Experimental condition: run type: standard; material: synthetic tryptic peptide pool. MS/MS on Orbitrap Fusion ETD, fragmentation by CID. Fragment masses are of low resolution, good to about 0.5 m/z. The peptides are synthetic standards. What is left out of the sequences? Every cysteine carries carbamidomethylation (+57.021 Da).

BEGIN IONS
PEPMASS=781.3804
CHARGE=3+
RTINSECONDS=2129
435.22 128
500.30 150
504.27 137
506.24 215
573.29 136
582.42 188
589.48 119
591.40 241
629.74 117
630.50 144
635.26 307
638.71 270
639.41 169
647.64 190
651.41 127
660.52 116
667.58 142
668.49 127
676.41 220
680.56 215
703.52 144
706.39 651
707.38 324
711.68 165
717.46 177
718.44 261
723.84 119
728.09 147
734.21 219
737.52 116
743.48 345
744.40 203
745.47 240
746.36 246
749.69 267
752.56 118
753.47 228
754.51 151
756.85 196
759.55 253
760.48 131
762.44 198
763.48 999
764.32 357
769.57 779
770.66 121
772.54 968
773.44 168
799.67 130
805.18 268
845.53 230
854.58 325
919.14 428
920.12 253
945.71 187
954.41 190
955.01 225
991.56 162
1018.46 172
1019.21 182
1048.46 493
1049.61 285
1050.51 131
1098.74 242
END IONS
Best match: NHMGQLTGQLTIGADAVEAQCK, probability 99%
Modifications: only the fixed ones | Calculated mass: 2341.1155 Da | Precursor error: +1.7 ppm | Explained intensity: 35% | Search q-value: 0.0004 | Measured neutral mass: 2341.119 Da | Order not shown by the fragments: N1-G8, Q9-T11
Peak labels: 435.22 -> y3 | 506.24 -> y4 | 635.26 -> y5 | 734.21 -> y6 | 991.56 -> y9 | 1048.46 -> y10 | 752.56 -> y14^2 | 591.40 -> b11^2 | 647.64 -> b12^2 | 676.41 -> b13^2 | 711.68 -> b14^2 | 769.57 -> b15^2 | 854.58 -> b17^2 | 919.14 -> b18^2 | 954.41 -> b19^2 | 1018.46 -> b20^2 | 1098.74 -> b21^2 | 743.48 -> y21^3 or y14-18^2 | 805.18 -> y7 or b16^2 | 1049.61 -> y10 M+1